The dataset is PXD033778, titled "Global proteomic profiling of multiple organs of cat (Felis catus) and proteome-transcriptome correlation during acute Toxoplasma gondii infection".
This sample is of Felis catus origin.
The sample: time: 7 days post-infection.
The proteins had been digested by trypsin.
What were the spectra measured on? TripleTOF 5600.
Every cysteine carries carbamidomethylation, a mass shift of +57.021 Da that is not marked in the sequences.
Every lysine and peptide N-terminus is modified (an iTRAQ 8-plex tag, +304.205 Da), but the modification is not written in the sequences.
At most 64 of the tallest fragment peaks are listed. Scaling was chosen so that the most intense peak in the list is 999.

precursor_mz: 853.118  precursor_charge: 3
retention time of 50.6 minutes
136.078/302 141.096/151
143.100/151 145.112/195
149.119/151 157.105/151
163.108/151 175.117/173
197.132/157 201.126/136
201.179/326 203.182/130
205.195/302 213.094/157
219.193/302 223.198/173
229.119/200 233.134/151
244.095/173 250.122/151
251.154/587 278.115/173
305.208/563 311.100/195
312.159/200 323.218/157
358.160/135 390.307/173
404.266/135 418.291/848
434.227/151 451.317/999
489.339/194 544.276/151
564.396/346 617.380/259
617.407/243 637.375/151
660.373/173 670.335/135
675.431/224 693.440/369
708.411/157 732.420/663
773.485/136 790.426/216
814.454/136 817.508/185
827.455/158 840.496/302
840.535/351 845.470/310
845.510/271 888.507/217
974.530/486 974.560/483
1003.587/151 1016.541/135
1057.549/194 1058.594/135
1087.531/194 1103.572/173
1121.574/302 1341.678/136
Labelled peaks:
* 451.317 = y1
* 418.291 = b1
* 732.420 = b4
* 974.560 = b6
* 693.440 = y3
* 564.396 = y2
* 136.078 = imm Y
* 1121.574 = b7
* 845.510 = b5
* 675.431 = y3-18
* 489.339 = b2
* 817.508 = a5
* 390.307 = a1
* 1103.572 = b7-18
* 1003.587 = y5
* 1341.678 = b9
* 358.160 = internal DLE
Candidate peptides:
1. IAQDLEM[Oxidation]YGVNYFEIK [confident, 99%]
Mods: oxidation on M7
Elemental formula: C103[13C]14H181N25[15N]2O34S
Share of listed intensity explained: 38%
From protein: FERM domain-containing protein (RDX, A0ABI7XKC6)
Location: 194-209
Taxon: Felis catus